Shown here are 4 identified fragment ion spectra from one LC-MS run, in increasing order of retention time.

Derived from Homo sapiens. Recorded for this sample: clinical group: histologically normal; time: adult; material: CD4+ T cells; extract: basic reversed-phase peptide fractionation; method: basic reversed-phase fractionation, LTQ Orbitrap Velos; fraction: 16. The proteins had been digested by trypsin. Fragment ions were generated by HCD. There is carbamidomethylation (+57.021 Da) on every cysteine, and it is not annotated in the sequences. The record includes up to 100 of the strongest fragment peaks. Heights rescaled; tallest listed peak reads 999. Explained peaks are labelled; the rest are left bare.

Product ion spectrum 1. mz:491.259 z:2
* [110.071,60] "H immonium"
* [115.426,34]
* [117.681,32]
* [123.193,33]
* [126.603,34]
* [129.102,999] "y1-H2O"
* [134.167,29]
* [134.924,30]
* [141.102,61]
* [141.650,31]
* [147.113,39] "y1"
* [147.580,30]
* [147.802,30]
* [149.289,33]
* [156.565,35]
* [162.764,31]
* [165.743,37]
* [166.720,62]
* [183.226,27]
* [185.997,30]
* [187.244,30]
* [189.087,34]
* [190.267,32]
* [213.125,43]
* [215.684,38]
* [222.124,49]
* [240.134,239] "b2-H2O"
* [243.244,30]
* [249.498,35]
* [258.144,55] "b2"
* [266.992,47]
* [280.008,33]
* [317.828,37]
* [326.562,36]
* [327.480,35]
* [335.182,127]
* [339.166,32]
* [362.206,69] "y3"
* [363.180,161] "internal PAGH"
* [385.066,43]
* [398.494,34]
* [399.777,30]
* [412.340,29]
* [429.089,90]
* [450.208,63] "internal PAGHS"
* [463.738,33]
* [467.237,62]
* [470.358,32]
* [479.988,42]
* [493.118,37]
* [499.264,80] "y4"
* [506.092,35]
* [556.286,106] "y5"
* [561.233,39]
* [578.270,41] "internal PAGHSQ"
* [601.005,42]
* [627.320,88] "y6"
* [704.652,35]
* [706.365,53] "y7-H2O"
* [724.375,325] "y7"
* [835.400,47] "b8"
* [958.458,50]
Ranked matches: {"KEPAGHSQK": "98%"}
Elemental formula: C41H68N14O14 | Share of listed intensity explained: 57%

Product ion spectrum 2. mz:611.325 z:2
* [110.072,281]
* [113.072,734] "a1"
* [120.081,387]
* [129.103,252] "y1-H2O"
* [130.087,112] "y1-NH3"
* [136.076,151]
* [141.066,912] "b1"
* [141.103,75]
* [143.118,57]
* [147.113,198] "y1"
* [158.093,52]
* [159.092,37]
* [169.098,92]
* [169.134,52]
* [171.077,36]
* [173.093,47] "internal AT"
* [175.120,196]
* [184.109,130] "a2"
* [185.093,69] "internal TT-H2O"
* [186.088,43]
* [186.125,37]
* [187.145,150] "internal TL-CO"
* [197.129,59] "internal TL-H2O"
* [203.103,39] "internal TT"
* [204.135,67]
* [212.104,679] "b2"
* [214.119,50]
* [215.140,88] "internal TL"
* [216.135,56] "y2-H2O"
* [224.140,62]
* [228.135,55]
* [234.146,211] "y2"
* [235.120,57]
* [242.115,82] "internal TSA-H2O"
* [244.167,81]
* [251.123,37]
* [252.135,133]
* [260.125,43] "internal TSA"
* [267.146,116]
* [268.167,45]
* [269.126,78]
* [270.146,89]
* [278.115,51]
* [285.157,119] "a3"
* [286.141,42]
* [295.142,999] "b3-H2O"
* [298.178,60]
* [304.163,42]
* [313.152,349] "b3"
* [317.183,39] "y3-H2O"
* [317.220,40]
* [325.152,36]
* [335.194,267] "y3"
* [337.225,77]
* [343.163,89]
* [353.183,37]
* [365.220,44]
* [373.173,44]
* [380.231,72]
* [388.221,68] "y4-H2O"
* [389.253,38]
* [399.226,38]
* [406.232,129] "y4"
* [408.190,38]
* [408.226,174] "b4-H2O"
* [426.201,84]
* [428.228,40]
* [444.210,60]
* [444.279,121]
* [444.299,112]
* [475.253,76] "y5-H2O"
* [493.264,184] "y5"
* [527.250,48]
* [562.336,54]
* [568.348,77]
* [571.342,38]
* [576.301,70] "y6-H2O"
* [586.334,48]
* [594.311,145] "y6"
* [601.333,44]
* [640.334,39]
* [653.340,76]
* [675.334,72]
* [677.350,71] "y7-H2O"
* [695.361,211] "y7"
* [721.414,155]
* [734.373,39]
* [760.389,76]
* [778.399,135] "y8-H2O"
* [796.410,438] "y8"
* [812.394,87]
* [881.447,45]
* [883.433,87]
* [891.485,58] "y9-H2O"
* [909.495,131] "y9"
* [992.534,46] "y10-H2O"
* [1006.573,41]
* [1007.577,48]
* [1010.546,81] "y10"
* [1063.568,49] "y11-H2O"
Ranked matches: {"[Carbamyl]-PATLTTTSATSK": "99%"}
Elemental formula: C50H88N14O21 | Share of listed intensity explained: 63%

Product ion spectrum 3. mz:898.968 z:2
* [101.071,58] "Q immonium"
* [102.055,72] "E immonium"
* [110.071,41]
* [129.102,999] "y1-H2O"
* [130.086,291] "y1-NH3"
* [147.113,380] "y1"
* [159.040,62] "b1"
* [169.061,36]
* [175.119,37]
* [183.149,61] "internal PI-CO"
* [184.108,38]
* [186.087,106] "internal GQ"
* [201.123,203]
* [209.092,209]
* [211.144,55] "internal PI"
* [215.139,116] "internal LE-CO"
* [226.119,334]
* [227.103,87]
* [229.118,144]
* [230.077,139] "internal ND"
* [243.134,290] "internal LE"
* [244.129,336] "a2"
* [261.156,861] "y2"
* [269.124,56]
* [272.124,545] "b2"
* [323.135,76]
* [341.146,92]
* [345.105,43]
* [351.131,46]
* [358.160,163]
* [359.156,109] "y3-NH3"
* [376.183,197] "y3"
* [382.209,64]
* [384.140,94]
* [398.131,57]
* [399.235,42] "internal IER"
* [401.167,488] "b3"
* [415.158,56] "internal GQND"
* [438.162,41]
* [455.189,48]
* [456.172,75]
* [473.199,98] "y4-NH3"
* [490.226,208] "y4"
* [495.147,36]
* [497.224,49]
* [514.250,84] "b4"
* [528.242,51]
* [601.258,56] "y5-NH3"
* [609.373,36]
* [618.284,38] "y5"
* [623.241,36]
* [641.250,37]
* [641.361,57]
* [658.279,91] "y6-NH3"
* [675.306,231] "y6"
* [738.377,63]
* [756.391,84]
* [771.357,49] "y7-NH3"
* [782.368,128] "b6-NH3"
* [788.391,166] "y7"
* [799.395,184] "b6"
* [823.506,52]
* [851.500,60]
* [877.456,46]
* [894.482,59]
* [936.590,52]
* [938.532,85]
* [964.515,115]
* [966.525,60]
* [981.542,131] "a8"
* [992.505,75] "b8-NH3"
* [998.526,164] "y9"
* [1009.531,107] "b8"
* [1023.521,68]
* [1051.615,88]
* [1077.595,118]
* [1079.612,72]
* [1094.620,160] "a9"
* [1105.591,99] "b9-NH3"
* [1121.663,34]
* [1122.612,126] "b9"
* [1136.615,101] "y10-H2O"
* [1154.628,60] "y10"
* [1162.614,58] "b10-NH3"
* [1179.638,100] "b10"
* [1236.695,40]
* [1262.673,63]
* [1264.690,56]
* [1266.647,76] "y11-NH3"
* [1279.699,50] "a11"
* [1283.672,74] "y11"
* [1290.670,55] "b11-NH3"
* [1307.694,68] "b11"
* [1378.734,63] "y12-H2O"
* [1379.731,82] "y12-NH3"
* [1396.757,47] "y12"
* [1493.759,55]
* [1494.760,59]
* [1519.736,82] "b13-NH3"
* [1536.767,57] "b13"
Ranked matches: {"[Carbamyl]-DLEIERPILGQNDNK": "99%"}
Elemental formula: C75H125N23O28 | Share of listed intensity explained: 70%

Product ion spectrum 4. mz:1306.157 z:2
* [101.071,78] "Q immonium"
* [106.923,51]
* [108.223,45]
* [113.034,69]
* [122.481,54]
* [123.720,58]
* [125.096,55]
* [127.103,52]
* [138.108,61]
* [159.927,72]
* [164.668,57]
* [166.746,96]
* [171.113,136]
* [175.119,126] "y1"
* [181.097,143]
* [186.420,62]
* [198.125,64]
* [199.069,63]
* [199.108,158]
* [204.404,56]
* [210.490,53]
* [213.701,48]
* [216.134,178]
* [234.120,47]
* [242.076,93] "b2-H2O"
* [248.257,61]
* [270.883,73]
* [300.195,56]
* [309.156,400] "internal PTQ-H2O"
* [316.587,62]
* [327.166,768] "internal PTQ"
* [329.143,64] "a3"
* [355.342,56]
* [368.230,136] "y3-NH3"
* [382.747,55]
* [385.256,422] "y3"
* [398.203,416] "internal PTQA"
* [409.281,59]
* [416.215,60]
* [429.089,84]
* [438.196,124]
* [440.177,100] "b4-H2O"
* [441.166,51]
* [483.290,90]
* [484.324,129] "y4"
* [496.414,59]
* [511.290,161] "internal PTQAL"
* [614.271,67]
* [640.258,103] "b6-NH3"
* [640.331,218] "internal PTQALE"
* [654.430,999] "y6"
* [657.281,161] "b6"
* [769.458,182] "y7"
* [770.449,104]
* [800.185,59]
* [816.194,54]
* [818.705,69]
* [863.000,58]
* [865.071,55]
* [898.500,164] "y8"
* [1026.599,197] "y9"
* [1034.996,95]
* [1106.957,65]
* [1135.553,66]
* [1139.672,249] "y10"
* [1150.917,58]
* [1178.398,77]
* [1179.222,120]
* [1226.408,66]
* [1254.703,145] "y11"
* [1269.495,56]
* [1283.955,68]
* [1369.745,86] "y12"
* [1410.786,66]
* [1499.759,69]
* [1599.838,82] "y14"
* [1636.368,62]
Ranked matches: {"[Carbamyl]-SEPTQALELTEDDIKEDGIVPLR": "99%"}
Elemental formula: C111H183N29O43 | Share of listed intensity explained: 58%